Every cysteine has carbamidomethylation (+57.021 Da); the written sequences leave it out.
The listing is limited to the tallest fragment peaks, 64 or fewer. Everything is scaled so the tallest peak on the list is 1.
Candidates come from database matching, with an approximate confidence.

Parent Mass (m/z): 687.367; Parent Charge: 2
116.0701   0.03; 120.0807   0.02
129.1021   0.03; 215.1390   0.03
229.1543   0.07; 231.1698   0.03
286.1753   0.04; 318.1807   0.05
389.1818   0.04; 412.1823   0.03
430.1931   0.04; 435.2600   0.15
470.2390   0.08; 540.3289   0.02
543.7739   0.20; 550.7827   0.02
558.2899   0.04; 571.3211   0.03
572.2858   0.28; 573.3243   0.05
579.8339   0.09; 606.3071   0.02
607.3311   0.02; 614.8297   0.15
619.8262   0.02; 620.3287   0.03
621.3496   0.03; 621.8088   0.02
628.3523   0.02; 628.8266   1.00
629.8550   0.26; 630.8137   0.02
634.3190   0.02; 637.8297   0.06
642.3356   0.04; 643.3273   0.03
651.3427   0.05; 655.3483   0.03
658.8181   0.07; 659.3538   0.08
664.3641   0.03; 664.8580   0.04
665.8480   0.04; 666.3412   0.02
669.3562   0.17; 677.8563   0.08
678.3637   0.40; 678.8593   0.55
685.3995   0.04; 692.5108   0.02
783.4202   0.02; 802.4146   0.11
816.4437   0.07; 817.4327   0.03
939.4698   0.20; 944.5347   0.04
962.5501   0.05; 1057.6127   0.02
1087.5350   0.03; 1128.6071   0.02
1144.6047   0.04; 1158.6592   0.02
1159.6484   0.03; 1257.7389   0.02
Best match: DGGSLKMIHFGLV (prob. 0.99)
Intensity explained: 67%
Bonds covered: 10 of 12
Residues whose order the peaks leave open: G2-S4
What each peak is: 120.0807 imm. F, 231.1698 y2, 318.1807 int. FGL, 412.1823 b5-H2O, 430.1931 b5, 435.2600 y4, 470.2390 b9²⁺, 543.7739 b10²⁺, 558.2899 b6, 572.2858 b11²⁺, 619.8262 b12-H2O²⁺, 620.3287 b12-H2O²⁺ iso1, 628.8266 b12²⁺, 629.8550 y12²⁺, 678.3637 precursor-H2O²⁺, 678.8593 precursor-NH3²⁺, 685.3995 y6, 802.4146 b8, 816.4437 y7, 939.4698 b9, 944.5347 y8, 1057.6127 y9

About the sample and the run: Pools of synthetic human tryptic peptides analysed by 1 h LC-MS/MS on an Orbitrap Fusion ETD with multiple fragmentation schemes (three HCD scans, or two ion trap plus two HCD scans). Fragmented by HCD. No biological sample was used; the peptides were synthesised.